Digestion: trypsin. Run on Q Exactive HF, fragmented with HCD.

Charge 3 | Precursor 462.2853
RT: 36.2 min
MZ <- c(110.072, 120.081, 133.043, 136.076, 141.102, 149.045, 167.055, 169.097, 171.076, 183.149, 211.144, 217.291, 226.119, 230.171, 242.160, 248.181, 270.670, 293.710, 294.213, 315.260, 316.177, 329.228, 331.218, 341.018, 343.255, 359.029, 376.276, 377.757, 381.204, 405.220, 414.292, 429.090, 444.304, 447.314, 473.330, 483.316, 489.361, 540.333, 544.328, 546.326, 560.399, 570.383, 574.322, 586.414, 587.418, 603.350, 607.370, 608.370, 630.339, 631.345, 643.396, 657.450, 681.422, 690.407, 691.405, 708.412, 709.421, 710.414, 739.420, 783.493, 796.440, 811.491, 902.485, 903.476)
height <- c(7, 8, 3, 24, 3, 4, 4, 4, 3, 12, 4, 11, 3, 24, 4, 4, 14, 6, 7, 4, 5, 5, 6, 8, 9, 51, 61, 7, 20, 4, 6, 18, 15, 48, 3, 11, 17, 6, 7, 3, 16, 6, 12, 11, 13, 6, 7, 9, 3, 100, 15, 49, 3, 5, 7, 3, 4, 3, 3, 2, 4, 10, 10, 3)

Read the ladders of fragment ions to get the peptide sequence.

The 3+ precursor at m/z 462.2853 corresponds to a neutral mass of 1383.834 Da.

From a start of water plus a proton (19.018), the y ions read from the C-terminal end:
y1 376.276: +357.258 = K(+229.16)
y2 447.314: +71.038 = A
y3 560.399: +113.085 = L/I
y4 657.450: +97.051 = P
Interval from the last y ion to the full peptide (MH+): 727.39 = residues left unassigned

b fragments, read from the N-terminus, starting with one proton (1.007):
b1 343.255: +342.248 = L/I with the terminal +229.16
b2 414.292: +71.037 = A
b3 574.322: +160.030 = C(+57.02)
b4 631.345: +57.023 = G

From b 631.345, y 657.450 and the neutral mass: 97.05 = P

Assigned peptide [TMT6plex]-IAC[Carbamidomethyl]GPPLAK[TMT6plex], theoretical mass 1383.831 Da. Note that the steps do not separate L from I.

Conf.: 99%
Labelled peaks: 376.276: y1, 447.314: y2, 560.399: y3, 657.450: y4, 329.228: y4 2+, 377.757: y5 2+, 343.255: b1, 414.292: b2, 574.322: b3, 631.345: b4, 315.260: a1, 546.326: a3, 603.350: a4, 183.149: internal-PL-CO, 211.144: internal-PL, 133.043: imm. C(cam), 230.171: tag ion